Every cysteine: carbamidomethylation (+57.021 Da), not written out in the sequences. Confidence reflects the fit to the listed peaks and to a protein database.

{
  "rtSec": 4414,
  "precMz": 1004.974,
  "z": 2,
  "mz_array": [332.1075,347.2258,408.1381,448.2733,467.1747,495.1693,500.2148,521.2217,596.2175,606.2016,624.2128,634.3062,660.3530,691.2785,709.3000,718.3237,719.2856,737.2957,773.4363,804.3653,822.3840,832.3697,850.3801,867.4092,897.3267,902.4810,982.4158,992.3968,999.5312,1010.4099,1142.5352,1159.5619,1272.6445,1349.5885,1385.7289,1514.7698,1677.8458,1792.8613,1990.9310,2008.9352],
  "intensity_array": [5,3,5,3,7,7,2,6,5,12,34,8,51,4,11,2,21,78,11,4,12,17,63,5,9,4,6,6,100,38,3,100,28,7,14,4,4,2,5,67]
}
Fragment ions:
332.1075: b3
347.2258: y3
408.1381: internal-EDY
448.2733: y4
467.1747: a4
495.1693: b4
500.2148: internal-ICPE
521.2217: internal-DYEL
596.2175: a5
606.2016: b5-18
624.2128: b5
660.3530: y6
709.3000: a6
719.2856: b6-18
737.2957: b6
773.4363: y7
822.3840: a7
832.3697: b7-18
850.3801: b7
902.4810: y8
982.4158: a8
992.3968: b8-18
999.5312: y9
1010.4099: b8
1142.5352: y10-17
1159.5619: y10
1272.6445: y11
1349.5885: b11
1385.7289: y12
1514.7698: y13
1677.8458: y14
1792.8613: y15
2008.9352: precursor
Rank 1: SEDYELICPELPDTTVK - almost certain, 99%
Modified residues: only the fixed ones | Molecular formula: C87H137N19O33S | Matched intensity: 95% | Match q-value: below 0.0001 | Observed mass: 2007.933 Da

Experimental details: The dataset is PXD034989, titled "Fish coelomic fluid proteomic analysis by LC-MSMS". Digestion enzyme: trypsin. What were the spectra measured on? timsTOF Pro.